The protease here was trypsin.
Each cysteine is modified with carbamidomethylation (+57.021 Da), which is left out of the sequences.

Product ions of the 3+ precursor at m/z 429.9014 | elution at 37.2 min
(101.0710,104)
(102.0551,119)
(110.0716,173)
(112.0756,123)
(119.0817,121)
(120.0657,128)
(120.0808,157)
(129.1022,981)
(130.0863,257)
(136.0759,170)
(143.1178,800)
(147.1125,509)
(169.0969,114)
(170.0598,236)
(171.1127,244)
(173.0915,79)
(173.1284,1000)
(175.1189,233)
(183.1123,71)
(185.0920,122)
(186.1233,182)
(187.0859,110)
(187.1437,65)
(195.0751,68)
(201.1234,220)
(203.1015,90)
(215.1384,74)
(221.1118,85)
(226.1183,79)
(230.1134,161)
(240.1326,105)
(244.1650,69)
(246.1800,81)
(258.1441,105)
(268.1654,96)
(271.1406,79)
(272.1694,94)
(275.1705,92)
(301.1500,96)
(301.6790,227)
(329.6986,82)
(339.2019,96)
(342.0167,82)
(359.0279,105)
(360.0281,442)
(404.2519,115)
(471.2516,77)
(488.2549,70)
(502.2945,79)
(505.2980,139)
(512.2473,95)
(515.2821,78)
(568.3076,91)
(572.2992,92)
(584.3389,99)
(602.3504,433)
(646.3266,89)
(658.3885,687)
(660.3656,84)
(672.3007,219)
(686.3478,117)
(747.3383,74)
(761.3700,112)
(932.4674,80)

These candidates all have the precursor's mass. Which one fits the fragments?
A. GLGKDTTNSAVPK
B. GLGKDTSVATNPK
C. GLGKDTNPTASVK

Best fit: C

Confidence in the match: 0.99
Fragment matches: {"y1": 147.11, "y2": 246.18, "y4": 404.25, "y5": 505.30, "y6": 602.35, "y6(2+)": 301.68, "y9": 932.47, "b2": 171.11, "b5": 471.25, "b6": 572.30, "b7": 686.35, "y1-H2O": 129.10, "y1-NH3": 130.09, "y6-H2O": 584.34, "b4-NH3": 339.20, "a2": 143.12, "ASV-H2O internal": 240.13, "ASV internal": 258.14, "GKD internal": 301.15}